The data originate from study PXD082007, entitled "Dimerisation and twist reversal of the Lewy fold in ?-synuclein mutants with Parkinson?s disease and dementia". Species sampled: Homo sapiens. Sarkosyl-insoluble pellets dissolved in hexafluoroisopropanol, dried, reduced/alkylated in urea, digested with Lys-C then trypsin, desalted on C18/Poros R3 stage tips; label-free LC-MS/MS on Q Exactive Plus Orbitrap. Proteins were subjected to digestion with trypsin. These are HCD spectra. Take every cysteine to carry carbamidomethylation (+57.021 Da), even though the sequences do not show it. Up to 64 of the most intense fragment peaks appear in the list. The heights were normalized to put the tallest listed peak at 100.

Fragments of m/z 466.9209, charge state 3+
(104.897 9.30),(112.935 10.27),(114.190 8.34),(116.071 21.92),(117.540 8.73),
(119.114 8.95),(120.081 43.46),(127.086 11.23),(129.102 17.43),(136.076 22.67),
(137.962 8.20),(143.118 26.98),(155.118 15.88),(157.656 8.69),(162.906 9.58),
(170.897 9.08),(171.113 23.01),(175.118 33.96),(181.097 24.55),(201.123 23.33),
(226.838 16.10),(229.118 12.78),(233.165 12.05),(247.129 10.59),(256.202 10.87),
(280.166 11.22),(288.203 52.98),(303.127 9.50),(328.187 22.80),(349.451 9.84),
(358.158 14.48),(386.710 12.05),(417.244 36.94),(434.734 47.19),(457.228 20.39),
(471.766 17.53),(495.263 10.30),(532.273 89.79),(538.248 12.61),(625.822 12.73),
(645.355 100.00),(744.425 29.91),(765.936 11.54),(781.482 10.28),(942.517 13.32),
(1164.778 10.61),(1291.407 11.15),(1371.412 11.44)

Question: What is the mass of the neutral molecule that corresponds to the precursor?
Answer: The expression (m/z − 1.00728) × 3 evaluates to 1397.741 Da.

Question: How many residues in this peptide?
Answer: 12 residues.

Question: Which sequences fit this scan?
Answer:
#1 VDLEPTVIDEIR 99%

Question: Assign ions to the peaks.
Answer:
m/z 175.118: y1+
m/z 288.203: y2+
m/z 417.244: y3+
m/z 532.273: y4+
m/z 645.355: y5+
m/z 744.425: y6+
m/z 942.517: y8+
m/z 471.766: y8++
m/z 328.187: b3+
m/z 457.228: b4+
m/z 201.123: int(TV)
m/z 229.118: int(DL)
m/z 358.158: int(DLE)

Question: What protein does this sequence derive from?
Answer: Tubulin alpha-4A chain (TUBA4A, P68366), residues 68 to 79.